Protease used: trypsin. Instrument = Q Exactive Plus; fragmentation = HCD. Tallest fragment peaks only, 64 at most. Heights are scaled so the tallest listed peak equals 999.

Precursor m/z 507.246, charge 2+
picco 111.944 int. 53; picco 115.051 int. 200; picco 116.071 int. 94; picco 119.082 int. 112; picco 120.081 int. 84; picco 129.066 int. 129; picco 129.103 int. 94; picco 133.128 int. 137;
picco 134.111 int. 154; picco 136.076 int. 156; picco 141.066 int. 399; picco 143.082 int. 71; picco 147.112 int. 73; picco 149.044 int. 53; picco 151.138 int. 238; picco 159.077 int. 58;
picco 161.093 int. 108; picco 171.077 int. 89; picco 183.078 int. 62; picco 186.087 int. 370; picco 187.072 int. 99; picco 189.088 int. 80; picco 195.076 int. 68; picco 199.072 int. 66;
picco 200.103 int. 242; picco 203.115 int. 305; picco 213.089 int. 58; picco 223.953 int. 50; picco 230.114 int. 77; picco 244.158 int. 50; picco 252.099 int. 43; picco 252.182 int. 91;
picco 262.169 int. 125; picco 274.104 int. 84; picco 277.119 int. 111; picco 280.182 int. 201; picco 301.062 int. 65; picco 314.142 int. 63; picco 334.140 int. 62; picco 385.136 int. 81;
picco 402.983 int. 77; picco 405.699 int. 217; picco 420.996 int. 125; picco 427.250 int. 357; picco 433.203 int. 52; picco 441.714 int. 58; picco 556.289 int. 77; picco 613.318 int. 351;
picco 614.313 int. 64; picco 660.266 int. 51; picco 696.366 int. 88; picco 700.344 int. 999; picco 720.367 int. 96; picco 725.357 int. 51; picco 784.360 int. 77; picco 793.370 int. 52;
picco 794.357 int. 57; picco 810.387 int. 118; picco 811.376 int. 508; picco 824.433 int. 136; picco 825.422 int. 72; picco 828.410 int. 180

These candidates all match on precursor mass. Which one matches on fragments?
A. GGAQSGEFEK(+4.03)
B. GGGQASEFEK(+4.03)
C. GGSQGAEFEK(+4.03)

A: GGAQSGEFEK(+4.03).

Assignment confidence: 99%
Fragment annotation:
700.344  y6
811.376  y7-NH3
186.087  b3
427.250  y3
613.318  y5
200.103  internal-AQ
151.138  y1
405.699  y7-H2O^2+
280.182  y2
115.051  b2
828.410  y7
134.111  y1-NH3
133.128  y1-H2O
129.066  internal-GA
262.169  y2-H2O
810.387  y7-H2O
277.119  internal-EF
187.072  internal-GE
120.081  imm. F
274.104  internal-SGE
556.289  y4
314.142  b4
334.140  internal-GEF
159.077  internal-GE-CO
441.714  y8-NH3^2+